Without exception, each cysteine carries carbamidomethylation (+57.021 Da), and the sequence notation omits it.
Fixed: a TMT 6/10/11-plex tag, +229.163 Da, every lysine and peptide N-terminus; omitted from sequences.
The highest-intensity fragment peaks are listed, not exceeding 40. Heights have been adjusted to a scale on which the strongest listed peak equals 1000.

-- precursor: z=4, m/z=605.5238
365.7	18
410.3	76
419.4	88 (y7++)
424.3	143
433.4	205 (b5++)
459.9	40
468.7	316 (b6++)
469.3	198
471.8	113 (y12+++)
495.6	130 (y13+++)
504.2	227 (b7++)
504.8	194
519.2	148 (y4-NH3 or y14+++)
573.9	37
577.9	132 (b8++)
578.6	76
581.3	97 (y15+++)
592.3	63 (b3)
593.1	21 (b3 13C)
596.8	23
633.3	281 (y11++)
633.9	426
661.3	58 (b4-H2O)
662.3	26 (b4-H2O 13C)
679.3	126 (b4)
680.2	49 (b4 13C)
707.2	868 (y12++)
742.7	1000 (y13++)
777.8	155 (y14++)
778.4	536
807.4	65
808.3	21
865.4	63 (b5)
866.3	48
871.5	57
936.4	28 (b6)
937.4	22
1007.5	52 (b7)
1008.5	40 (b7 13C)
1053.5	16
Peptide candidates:
  DSCSWAAFGDQQATESHHR: 90%
Modifications: only the fixed ones | Molecular formula: C98[13C]4H148N31[15N]O35S | Bond coverage: 7 of 18 | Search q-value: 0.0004 | From protein: Aftiphilin (AFTPH, Q6ULP2) | Location: 581-599 | Species: Homo sapiens | Precursor neutral mass: 2418.066 Da

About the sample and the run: The sample originates from Homo sapiens. Recorded for this sample: run type: fraction series; strain: Jurkat; material: cells; health: T-cell acute lymphoblastic leukemia cell line; time: 4 hours; tmt channels: vehicle (DMSO) x3, ALV1 1 µM, ALV2 1 µM; fraction: 3. Digestion enzyme: trypsin. Acquisition: CID on Orbitrap Fusion Lumos. Fragments were measured at unit resolution, so match them within 0.5 m/z.